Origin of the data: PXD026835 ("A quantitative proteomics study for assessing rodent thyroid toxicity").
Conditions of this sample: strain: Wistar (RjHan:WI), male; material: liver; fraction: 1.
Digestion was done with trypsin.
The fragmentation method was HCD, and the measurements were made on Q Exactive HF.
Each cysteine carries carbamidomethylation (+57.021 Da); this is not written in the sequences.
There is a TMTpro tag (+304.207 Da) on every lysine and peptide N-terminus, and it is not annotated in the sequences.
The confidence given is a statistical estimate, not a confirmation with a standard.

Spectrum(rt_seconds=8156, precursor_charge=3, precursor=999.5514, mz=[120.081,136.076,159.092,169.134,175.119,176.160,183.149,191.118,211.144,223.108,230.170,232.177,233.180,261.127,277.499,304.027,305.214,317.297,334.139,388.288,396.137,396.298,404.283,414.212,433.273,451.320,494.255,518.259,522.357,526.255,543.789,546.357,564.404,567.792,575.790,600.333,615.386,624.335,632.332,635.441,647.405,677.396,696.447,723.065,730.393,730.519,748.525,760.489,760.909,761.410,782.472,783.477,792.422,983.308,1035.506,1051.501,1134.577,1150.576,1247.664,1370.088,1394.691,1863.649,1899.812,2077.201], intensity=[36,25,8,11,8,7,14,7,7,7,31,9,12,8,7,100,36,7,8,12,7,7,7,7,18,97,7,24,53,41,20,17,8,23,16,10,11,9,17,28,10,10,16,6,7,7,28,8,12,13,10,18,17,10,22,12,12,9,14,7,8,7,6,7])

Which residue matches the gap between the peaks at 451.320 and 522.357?
The residue mass of alanine (A) is 71.037, which matches the gap of 71.037.

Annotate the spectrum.
immonium F = 120.08, immonium Y = 136.08, whole tag = 305.21, b1 = 433.27, y1 = 451.32, y2 = 522.36, b2 = 546.36, y3 = 635.44, b3 = 677.40, y4-H2O = 730.52, y4 = 748.53, b4 = 792.42, b6 = 1035.51, b7 = 1134.58, b8 = 1247.66, b9 = 1394.69

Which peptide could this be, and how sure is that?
{"QLMDNEVLM[Oxidation]AFTSYATIILAK": 0.99}

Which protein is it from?
Microsomal glutathione S-transferase 1 (Mgst1, P08011), residues 6 to 26.

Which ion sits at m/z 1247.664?
m/z 1247.664 is due to b8, that is, the first 8 residues (QLMDNEVL), charge 1+.

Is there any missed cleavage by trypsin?
None present.